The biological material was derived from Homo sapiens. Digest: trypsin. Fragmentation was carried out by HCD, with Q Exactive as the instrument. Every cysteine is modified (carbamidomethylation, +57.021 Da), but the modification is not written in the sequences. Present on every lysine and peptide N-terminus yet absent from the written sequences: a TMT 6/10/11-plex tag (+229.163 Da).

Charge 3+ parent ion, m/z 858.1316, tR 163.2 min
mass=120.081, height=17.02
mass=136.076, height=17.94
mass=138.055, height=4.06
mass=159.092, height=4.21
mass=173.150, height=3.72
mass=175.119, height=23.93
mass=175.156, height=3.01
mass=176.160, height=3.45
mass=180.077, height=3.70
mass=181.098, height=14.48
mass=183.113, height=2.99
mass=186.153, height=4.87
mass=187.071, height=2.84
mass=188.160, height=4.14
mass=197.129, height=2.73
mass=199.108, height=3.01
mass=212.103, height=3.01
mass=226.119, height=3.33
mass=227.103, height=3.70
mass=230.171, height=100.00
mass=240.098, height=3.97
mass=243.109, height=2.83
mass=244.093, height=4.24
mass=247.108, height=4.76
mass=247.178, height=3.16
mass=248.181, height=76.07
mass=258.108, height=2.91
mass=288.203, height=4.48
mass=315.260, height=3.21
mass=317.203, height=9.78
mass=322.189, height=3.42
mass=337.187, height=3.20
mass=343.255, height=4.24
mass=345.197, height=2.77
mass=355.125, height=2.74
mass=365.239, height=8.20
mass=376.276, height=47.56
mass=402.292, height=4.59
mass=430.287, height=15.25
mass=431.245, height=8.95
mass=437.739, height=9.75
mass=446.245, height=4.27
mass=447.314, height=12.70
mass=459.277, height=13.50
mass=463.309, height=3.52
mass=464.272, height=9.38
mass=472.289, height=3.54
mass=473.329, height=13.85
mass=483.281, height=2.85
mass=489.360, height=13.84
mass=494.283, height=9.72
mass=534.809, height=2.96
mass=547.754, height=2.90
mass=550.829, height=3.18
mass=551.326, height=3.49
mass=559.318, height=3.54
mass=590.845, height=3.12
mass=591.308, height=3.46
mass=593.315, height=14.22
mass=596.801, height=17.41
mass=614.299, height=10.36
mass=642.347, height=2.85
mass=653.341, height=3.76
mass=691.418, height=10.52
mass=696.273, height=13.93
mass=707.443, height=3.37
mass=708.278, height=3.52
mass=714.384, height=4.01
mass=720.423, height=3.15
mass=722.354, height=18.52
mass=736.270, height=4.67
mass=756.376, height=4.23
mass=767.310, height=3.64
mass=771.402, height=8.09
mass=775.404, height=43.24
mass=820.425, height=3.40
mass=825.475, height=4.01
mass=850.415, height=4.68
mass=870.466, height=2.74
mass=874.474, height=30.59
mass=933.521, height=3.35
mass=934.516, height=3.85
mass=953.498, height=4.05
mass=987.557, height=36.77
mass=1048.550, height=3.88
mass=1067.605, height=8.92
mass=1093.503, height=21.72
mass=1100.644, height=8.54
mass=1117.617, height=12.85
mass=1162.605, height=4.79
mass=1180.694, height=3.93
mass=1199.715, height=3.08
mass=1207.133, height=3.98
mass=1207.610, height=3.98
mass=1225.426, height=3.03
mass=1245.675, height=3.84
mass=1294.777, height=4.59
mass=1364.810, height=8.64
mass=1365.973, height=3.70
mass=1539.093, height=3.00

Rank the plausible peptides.
DTITDVLLVGAPM[Oxidation]YM[Oxidation]SDLK
ID confidence: very likely
Other possibilities: none in contention

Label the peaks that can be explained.
136.076 is imm Y, 226.119 is GAP internal, 230.171 is intact tag, 317.203 is a1, 345.197 is b1, 376.276 is y1, 446.245 is b2, 489.360 is y2, 614.299 is y8-H2O++, 691.418 is y4, 775.404 is b5, 874.474 is b6, 987.557 is b7, 1100.644 is b8, 1199.715 is b9

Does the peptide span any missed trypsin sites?
No missed cleavages.

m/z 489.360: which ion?
m/z: 489.360 | Ion: y2 | Description: the last 2 residues (LK), charge 1+